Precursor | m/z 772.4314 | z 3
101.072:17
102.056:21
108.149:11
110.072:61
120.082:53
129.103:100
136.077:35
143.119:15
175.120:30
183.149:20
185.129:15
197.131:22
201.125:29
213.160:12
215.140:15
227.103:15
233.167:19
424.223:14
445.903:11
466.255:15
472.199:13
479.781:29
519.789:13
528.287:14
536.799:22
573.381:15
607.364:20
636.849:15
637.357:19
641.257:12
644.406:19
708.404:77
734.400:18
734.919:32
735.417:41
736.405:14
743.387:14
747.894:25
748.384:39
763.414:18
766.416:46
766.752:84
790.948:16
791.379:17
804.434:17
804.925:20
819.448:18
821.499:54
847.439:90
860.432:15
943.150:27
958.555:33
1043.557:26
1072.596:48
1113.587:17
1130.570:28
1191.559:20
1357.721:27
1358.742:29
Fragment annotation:
- 102.056: immonium E
- 110.072: immonium H
- 136.077: immonium Y
- 175.120: y1
- 197.131: int(VP)
- 201.125: int(SI)
- 213.160: int(LV)
- 215.140: int(LT)
- 424.223: b7²⁺
- 479.781: y8²⁺
- 528.287: b4
- 536.799: y9²⁺
- 607.364: y5
- 708.404: y6
- 734.919: y13²⁺
- 735.417: y13²⁺ iso1
- 747.894: b13²⁺
- 766.416: precursor-H2O³⁺
- 766.752: precursor-NH3³⁺
- 804.434: b14²⁺
- 821.499: y7
- 847.439: b7
- 958.555: y8
- 1043.557: b9
- 1072.596: y9
- 1357.721: b12
Possible peptides:
- LREEYGVPVSINHLTYGLVR 99%
Formula: C105H167N29O30; Theoretical neutral mass: 2314.2434 Da; Explained intensity: 57%; Backbone bonds with an ion: 9 of 19; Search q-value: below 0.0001; Organism: Acididesulfobacillus acetoxydans; Precursor neutral mass: 2314.272 Da

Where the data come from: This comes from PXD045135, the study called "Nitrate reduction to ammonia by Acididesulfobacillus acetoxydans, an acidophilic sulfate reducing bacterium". The biological source of the sample is Acididesulfobacillus acetoxydans. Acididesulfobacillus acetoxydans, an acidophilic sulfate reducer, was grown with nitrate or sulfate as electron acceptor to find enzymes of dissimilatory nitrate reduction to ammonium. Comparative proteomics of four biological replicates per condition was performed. Sample details: strain: DSM 29876; material: cells; medium: anoxic basal medium with glycerol and yeast extract; time: mid-exponential phase; treatment: nitrate as electron acceptor (20 mM nitrate). Digestion of the proteins employed trypsin. MS instrument: Orbitrap Exploris 480 | fragmentation: HCD.